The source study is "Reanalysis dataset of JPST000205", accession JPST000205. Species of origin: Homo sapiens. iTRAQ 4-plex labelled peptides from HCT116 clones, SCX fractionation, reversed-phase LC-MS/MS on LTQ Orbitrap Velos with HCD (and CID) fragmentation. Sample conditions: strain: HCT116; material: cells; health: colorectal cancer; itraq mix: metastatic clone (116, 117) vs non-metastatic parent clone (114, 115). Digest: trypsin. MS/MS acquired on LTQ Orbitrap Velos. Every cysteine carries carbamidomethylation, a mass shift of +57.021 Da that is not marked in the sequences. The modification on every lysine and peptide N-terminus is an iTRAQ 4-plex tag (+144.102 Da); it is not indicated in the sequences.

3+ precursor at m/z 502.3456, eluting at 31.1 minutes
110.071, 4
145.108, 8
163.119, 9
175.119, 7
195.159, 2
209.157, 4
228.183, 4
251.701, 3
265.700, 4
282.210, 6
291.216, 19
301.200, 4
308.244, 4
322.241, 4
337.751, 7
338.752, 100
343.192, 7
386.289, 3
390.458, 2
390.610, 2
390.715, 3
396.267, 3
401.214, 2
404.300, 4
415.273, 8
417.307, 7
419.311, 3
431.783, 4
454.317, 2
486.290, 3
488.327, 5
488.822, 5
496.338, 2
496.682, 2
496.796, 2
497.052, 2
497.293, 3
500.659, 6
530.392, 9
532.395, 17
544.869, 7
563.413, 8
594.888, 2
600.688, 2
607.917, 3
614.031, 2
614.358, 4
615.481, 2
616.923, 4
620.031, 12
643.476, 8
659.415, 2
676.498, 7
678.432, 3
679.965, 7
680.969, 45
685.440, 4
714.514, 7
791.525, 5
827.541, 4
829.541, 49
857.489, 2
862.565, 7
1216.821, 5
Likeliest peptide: KIIADIKK (prob. 0.50); else KLLADLKK (prob. 0.50)
I/L variants: identical fragment masses.
Observed mass: 1504.015 Da
Ions assigned for the leading candidate: 145.11 [tag ion]; 209.16 [b1^2]; 265.70 [b2^2]; 282.21 [y2^2]; 291.22 [y1]; 322.24 [b3^2]; 338.75 [y3^2]; 386.29 [internal-IK]; 396.27 [y4^2]; 415.27 [b5^2]; 417.31 [b1]; 431.78 [y5^2]; 488.33 [y6^2]; 530.39 [b2]; 544.87 [y7^2]; 563.41 [y2]; 607.92 [b7^2]; 615.48 [a3]; 643.48 [b3]; 676.50 [y3]; 714.51 [b4]; 791.53 [y4]; 829.54 [b5]; 862.57 [y5]